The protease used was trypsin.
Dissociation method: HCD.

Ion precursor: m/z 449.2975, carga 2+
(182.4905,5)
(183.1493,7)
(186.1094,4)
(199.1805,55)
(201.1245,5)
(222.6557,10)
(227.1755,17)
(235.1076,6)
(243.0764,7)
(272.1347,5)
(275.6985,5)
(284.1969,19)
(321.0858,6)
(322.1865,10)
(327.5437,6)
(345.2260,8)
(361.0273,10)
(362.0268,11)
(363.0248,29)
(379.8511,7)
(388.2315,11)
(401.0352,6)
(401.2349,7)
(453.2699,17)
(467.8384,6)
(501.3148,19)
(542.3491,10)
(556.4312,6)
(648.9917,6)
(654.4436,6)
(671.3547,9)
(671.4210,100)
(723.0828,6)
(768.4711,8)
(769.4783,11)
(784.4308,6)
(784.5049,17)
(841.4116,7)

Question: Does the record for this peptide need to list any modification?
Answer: No, none to report.

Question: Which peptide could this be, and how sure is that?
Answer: LLGLIVNR
Match probability: 99%

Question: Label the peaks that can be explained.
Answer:
a2: 199.1805
b2: 227.1755
y2-NH3: 272.1347
b3: 284.1969
y3: 388.2315
y4: 501.3148
y6: 671.4210
y7: 784.5049

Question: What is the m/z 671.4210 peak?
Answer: Ion y6 is the peak at m/z 671.4210: the last 6 residues (GLIVNR), charge 1+.

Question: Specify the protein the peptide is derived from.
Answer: Chlorophyllide reductase, BchX subunit (bchX, Q8KCJ6), residues 206 to 213.

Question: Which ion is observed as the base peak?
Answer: The peak at m/z 671.4210 comes from y6, that is, the last 6 residues (GLIVNR), charge 1+.